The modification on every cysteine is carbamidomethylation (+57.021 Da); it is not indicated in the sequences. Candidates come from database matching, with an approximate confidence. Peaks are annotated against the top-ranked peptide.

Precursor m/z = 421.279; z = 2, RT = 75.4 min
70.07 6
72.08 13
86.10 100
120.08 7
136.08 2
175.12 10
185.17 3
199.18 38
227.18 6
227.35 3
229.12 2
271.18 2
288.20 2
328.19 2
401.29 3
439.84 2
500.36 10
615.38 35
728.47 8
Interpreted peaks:
  175.12 y1+
  288.20 y2+
  401.29 y3+
  500.36 y4+
  615.38 y5+
  728.47 y6+
  227.18 b2+
  271.18 y2-NH3+
  199.18 a2+
  328.19 int. LDV
  72.08 V immonium
  86.10 L/I immonium
Plausible peptides:
- LLDVLIR: 0.99
Share of listed intensity explained: 91% | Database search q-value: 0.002 | From protein: Two component transcriptional regulator, winged helix family (Pden_0079, A1AY52) | Organism: Paracoccus denitrificans | Precursor neutral mass: 840.543 Da | Residues the ladder does not order: none

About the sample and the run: Organism: Paracoccus denitrificans PD1222. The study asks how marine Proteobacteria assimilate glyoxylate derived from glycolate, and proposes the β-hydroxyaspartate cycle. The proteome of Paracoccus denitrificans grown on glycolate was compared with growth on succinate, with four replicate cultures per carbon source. Recorded for this sample: strain: PD1222; material: cells; time: mid-exponential phase; extract: SDS lysate, tryptic peptides (SP3). The protease here was trypsin. Tandem mass spectra were obtained on Q Exactive.